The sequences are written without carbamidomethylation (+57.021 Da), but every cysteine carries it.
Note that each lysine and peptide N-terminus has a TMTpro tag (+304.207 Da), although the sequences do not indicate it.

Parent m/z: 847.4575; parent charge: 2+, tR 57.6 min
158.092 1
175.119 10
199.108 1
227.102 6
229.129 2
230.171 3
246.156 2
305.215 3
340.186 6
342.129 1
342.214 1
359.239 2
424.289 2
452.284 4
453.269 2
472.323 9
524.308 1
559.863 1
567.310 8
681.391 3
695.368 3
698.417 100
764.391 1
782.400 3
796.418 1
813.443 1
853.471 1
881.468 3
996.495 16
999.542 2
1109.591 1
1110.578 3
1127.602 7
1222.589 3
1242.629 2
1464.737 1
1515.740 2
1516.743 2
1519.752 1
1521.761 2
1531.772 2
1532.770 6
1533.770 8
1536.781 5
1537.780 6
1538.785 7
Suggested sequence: FDQSVDPEIIAR
ID confidence: 99%
Mods: only the fixed ones; Chemical formula: C69[13C]7H121N17[15N]2O24; Calculated mass: 1692.9007 Da; Mass error: -0.2 ppm; Explained intensity: 82%; Bond coverage: 10 of 11; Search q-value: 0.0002; From protein: ATP-dependent zinc metalloprotease YME1L1 (YME1L1, Q96TA2); Protein positions: 525-536; Species: Homo sapiens; Neutral mass: 1692.900 Da; Order not fixed by the main ion series: P7-E8
Peak labels: 158.09 y1-17, 175.12 y1, 199.11 int PE-28, 227.10 int PE, 229.13 y2-17, 246.16 y2, 305.22 whole tag, 340.19 int PEI, 342.13 int DPE, 342.21 y3-17, 359.24 y3, 424.29 a1, 452.28 b1, 453.27 int PEII, 472.32 y4, 524.31 int PEIIA, 567.31 b2, 681.39 y6-17, 695.37 b3, 698.42 y6, 764.39 b4-18, 782.40 b4, 796.42 y7-17, 813.44 y7, 853.47 a5, 881.47 b5, 996.50 b6, 999.54 y9, 1109.59 y10-18, 1110.58 y10-17, 1127.60 y10, 1222.59 b8, 1242.63 y11

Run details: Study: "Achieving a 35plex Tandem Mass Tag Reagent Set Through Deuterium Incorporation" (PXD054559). Derived from Homo sapiens. Experimental condition: material: cells. The protease used was trypsin. Fragmentation was done with HCD.